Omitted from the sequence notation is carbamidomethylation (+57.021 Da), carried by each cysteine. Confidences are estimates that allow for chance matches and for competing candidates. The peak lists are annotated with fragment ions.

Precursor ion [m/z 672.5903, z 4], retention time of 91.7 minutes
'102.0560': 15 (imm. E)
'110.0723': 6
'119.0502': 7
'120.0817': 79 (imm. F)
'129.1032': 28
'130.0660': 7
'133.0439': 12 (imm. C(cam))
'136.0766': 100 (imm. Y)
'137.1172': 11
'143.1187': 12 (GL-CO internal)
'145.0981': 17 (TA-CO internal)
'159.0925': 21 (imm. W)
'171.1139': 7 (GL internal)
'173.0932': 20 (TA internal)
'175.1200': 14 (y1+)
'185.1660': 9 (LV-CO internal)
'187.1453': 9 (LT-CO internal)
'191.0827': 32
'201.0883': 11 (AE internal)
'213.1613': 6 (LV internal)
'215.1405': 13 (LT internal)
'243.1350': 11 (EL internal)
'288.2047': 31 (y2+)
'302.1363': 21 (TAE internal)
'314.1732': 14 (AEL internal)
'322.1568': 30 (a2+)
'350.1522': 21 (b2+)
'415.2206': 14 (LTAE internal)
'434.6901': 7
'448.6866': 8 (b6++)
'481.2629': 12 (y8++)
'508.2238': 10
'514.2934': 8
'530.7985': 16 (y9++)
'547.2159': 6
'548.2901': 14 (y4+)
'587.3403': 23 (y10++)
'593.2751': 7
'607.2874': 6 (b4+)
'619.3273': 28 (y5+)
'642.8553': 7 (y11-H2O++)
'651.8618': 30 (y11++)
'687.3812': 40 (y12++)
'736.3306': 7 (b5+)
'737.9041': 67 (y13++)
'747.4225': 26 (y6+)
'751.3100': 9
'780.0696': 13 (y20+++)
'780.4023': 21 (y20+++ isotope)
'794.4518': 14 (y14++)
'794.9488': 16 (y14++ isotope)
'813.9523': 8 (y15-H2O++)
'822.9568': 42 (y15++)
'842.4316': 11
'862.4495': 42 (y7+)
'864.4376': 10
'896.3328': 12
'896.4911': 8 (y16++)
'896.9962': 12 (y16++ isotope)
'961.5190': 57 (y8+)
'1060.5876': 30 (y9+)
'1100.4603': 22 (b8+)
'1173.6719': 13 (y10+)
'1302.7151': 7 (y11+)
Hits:
  YWKEECFGLTAELVVDKAMELR | near certain, 99%
Mods: only the fixed ones | Molecular formula: C121H187N29O36S2 | Precursor error: +6.9 ppm | Explained intensity: 86% | Bonds covered: 18 of 21 | Protein match: Pre-mRNA-splicing factor 38A (PRPF38A, Q8NAV1) | Protein positions: 34-55 | Observed mass: 2686.332 Da | Order taken from the database: Y1-W2, K3-E4, M19-E20

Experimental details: The sample analysed here came from Homo sapiens. Conditions of this sample: extract: whole proteome; method: triplex SILAC (light/medium/heavy), basic reversed-phase fractionation, Q Exactive; silac mix: light DMSO, medium lenalidomide 1 uM, heavy lenalidomide 10 uM; fraction: 16. Digestion protease: trypsin. Fragmentation method: HCD.